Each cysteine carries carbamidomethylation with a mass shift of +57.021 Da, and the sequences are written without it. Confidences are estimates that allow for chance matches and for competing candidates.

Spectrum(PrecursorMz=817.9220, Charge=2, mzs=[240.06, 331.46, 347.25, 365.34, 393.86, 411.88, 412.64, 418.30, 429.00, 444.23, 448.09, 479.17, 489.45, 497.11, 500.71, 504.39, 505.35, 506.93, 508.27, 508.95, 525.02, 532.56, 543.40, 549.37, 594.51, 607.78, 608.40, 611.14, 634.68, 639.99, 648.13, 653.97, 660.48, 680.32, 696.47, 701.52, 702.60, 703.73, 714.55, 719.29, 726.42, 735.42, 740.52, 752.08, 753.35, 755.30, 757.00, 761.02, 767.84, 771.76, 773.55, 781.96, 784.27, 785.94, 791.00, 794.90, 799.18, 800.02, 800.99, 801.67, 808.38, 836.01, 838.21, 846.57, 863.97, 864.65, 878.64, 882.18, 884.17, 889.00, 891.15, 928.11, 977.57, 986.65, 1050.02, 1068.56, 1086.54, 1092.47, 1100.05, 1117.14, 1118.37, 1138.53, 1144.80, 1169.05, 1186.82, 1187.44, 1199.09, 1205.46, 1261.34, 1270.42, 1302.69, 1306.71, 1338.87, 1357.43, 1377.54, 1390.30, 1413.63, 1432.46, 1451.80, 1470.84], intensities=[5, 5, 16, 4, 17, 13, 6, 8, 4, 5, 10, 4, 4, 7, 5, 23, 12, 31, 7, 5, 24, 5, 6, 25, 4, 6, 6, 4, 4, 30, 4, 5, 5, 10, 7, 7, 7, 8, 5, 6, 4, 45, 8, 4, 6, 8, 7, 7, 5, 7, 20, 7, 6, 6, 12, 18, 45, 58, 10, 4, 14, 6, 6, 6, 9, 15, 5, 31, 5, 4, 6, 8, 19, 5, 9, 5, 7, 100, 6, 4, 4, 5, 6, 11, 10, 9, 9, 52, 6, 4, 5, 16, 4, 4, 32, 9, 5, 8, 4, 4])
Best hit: EQATIDLESVTTSLK
Confidence: 99%
Mods: none
Calculated monoisotopic mass: 1633.8410 Da
Precursor mass error: -7.1 ppm
Matched intensity: 34%
Bond coverage: 10 of 14
Order not shown by the fragments: E1-Q2, S9-V10, S13-K15
Ion assignments:
- 347.25: y3
- 448.09: y4
- 549.37: y5
- 735.42: y7
- 864.65: y8
- 977.57: y9
- 1092.47: y10
- 1205.46: y11
- 1306.71: y12
- 1377.54: y13
- 543.40: b5
- 1086.54: b10
- 1187.44: b11
- 846.57: y8-H2O
- 680.32: y13-H2O 2+
- 240.06: b2-H2O
- 1068.56: b10-H2O
- 1470.84: b14-H2O

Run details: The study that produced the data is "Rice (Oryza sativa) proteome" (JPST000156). This one is from Oryza sativa. Sample conditions: material: undifferentiated cultured cells; extract: tryptic digest; fraction: IEF fraction 1. enzyme=trypsin. Analysis was carried out on LTQ Orbitrap. The fragment scans are low resolution (about ±0.5 m/z).